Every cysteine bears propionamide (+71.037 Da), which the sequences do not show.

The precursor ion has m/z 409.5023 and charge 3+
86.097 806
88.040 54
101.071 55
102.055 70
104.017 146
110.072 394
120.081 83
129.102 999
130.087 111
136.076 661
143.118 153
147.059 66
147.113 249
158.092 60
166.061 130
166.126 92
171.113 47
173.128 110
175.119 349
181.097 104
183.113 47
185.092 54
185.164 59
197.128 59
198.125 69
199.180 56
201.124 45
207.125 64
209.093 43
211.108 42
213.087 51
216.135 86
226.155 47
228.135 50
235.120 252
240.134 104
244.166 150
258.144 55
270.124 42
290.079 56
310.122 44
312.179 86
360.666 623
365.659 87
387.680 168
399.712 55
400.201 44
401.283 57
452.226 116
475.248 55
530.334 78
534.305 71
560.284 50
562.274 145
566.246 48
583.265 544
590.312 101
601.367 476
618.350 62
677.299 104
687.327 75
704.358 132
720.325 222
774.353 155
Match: YCDPDSYHR, 0.99
Modifications: only the fixed ones
Formula: C52H71N15O18S
Calculated monoisotopic mass: 1225.4822 Da
Error: +2.3 ppm
Matched intensity: 23%
Cleavages seen: 5 of 8
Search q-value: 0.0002
Source protein: Splicing factor U2AF 65 kDa subunit (U2AF2, P26368)
Location: 463-471
Protein's organism: Homo sapiens
Peak labels:
imm Y: 136.076
imm H: 110.072
y1: 175.119
y6²⁺: 387.680
y6: 774.353
y4: 562.274
y5: 677.299
y2: 312.179
y1-NH3: 158.092
imm D: 88.040
a2: 310.122

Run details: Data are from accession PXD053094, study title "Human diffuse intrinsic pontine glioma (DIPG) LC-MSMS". This sample is of Homo sapiens origin. The sample: material: anti-Flag immunoprecipitate from whole-cell lysate; extract: Flag affinity pull-down, SDS-PAGE gel bands. Enzymatic digestion was performed using trypsin. The fragmentation method was HCD, and the measurements were made on Q Exactive HF.